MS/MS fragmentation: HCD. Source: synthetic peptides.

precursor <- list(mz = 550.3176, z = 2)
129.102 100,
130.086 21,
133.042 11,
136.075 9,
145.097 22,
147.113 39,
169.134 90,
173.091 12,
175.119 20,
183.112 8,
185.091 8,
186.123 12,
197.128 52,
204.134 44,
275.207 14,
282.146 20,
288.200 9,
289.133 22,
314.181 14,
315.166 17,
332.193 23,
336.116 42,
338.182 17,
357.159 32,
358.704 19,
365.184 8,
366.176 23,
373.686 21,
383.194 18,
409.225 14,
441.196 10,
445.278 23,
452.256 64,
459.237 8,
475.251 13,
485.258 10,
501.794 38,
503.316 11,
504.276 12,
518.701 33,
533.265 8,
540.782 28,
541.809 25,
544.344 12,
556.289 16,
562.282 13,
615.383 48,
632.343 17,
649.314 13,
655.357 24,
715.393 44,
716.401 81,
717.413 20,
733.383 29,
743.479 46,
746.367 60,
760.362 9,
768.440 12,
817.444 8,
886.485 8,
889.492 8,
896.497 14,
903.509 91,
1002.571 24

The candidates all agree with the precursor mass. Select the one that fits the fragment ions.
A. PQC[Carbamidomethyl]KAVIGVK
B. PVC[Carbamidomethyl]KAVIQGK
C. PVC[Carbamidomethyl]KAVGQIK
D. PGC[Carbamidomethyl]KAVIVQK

It's B: PVC[Carbamidomethyl]KAVIQGK.

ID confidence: almost certain, 99%
Matched peaks:
147.113,y1 +K
204.134,y2 +G
332.193,y3 +Q
445.278,y4 +I
544.344,y5 +V
615.383,y6 +A
743.479,y7 +K
903.509,y8 +C[Carbamidomethyl]
452.256,y8^2+
1002.571,y9 +V
501.794,y9^2+
197.128,b2 +PV
357.159,b3 +C[Carbamidomethyl]
485.258,b4 +K
556.289,b5 +A
655.357,b6 +V
768.440,b7 +I
896.497,b8 +Q
129.102,y1-H2O
130.086,y1-NH3
186.123,y2-H2O
314.181,y3-H2O
315.166,y3-NH3
886.485,y8-NH3
169.134,a2
541.809,precursor-NH3^2+
289.133,int(C[Carbamidomethyl]K)
459.237,int(VC[Carbamidomethyl]KA)
133.042,C(cam) immonium